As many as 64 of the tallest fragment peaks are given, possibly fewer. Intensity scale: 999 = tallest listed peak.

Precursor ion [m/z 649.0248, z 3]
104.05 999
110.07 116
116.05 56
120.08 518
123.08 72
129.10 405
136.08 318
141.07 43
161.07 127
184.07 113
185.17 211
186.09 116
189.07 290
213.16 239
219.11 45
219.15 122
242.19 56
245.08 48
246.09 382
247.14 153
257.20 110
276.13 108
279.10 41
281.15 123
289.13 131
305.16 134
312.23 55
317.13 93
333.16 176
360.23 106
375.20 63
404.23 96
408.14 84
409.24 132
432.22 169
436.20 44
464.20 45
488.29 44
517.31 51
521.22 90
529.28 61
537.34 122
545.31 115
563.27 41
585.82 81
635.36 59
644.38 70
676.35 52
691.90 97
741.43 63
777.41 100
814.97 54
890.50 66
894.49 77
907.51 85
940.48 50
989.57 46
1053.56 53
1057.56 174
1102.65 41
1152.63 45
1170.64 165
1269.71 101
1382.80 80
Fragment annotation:
y2	281.15
y3	409.24
y4	537.34
y7	894.49
y8	1057.56
y8²⁺	529.28
y9	1170.64
y9²⁺	585.82
y10	1269.71
y10²⁺	635.36
y11	1382.80
y11²⁺	691.90
y12²⁺	741.43
y13²⁺	814.97
y16²⁺	907.51
b2	189.07
b3	246.09
b4	317.13
b5	464.20
b6	563.27
b7	676.35
y9-H2O	1152.63
a2	161.07
a4	289.13
a5	436.20
int VL-CO	185.17
int GGA	186.09
int VL	213.16
int AF	219.11
int FV-CO	219.15
int IK	242.19
int DE	245.08
int FV	247.14
int KK	257.20
int GAF	276.13
int YD	279.10
int VLV	312.23
int GGAF	333.16
int FVL	360.23
int GAFV	375.20
int YDE	408.14
int LYDE	521.22
Imm-M	104.05
Imm-F	120.08
Imm-Y	136.08
Leading candidate: MGGAFVLVLYDEIKKYV [99%]
Modifications: none
Elemental formula: C93H145N19O24S
Calculated monoisotopic mass: 1944.0431 Da
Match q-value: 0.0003
Protein match: ADP/ATP translocase 1 (Slc25a4, P48962)
Residues: 282-298
Protein's organism: Mus musculus
Order not fixed by the main ion series: D11-I13, Y16-V17

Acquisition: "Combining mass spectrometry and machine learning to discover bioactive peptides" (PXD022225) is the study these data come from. Sample species: Mus musculus. Recorded for this sample: material: brain; strain: C57BL/KS; genotype: Lepr db/+; health: lean control; time: age 15 weeks. Undigested sample; no protease applied. Method used for fragmentation: HCD.